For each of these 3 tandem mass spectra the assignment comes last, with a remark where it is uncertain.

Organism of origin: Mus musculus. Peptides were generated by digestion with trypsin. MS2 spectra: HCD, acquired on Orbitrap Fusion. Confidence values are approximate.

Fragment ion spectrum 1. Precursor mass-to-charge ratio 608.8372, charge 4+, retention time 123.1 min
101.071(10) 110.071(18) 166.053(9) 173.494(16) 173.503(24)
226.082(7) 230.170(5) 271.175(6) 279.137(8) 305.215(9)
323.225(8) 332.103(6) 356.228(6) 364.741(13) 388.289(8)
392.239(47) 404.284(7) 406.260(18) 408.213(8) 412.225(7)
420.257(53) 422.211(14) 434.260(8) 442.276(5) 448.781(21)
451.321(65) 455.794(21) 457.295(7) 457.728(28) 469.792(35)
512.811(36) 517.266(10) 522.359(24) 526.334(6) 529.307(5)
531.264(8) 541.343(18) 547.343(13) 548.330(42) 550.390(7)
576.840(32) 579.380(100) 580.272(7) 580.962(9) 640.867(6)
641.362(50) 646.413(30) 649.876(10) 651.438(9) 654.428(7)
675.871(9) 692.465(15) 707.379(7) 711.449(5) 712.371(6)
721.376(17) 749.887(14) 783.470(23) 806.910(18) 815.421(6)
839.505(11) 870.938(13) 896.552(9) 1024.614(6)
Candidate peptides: {"[+304.2071]-EIVHIQAGQ[+0.9840]C[+57.0215]GNQIGAK[+304.2071]": 0.50, "[+304.2071]-EIVHLQAGQ[+0.9840]C[+57.0215]GNQIGAK[+304.2071]": 0.50}
Leucine and isoleucine cannot be told apart here.
Neutral mass: 2431.320 Da
Annotation, assuming the first: immonium Q = 101.07; immonium H = 110.07; tag ion = 305.22; int(C[+57.0215]GN) = 332.10; b4++ = 392.24; a1 = 406.26; b1 = 434.26; b5++ = 448.78; y1 = 451.32; b6++ = 512.81; y2 = 522.36; b2 = 547.34; b7++ = 548.33; b8++ = 576.84; y3 = 579.38; b9++ = 641.36; b3 = 646.41; y4 = 692.47; b10-H2O++ = 712.37; b10++ = 721.38; b11++ = 749.89; b4 = 783.47; b12++ = 806.91; b13++ = 870.94; b5 = 896.55; b6 = 1024.61

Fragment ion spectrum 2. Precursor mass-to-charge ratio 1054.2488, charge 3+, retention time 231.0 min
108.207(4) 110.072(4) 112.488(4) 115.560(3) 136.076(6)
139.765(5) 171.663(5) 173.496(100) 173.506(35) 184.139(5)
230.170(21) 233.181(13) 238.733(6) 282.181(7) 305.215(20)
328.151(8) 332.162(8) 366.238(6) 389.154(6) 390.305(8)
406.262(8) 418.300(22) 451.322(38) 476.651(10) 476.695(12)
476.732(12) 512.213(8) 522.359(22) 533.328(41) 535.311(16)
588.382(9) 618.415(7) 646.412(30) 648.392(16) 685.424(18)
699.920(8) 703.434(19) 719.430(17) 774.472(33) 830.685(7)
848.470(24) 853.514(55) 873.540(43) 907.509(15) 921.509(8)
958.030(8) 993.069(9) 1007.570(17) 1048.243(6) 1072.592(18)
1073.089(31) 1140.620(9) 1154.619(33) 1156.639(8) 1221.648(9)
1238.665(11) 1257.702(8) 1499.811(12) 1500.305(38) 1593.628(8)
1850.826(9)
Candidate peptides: {"[+304.2071]-TELAEPIAIRPTSETVMYPAYAK[+304.2071] via the M+1 peak": 0.50}
Neutral mass: 3159.725 Da (M+1 peak)
Annotation: immonium Y = 136.08; int(PIA) = 282.18; tag ion = 305.22; int(YPA) = 332.16; b1 = 406.26; y1 = 451.32; y2 = 522.36; b2 = 535.31; b3 = 648.39; y3 = 685.42; b10++ = 699.92; b4 = 719.43; b5 = 848.47; y5 = 853.51; prec-NH3+++ = 1048.24; b17++ = 1072.59; b17++ 13C = 1073.09; y18++ = 1156.64

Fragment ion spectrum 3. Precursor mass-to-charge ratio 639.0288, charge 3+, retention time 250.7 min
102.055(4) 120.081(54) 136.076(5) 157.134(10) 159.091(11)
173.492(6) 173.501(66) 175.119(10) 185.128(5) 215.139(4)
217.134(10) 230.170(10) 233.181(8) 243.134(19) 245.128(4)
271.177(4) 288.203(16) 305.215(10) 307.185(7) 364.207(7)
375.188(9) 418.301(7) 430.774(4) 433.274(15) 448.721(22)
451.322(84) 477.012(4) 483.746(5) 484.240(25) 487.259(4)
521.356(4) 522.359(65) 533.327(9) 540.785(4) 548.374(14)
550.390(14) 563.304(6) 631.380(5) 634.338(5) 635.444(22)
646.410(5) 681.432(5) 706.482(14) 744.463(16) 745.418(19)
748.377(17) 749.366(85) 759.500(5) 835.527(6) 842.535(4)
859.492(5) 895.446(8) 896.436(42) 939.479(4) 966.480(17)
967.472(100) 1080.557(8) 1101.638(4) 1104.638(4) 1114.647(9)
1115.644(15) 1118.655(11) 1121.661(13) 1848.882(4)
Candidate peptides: {"[+304.2071]-EQ[+0.9840]ADFAIEALAK[+304.2071]": 0.75, "[+304.2071]-EQ[+0.9840]ADFALEALAK[+304.2071]": 0.20}
Leucine and isoleucine cannot be told apart here.
Neutral mass: 1914.065 Da
Annotation, assuming the first: immonium E = 102.06; immonium F = 120.08; int(AI-CO) = 157.13; int(AI) = 185.13; int(IE-CO) = 215.14; int(IE) = 243.13; tag ion = 305.22; y1 = 451.32; y2 = 522.36; b2 = 563.30; b3 = 634.34; y3 = 635.44; y4 = 706.48; b4 = 749.37; y5 = 835.53; b5 = 896.44; a6 = 939.48; b6 = 967.47; b7 = 1080.56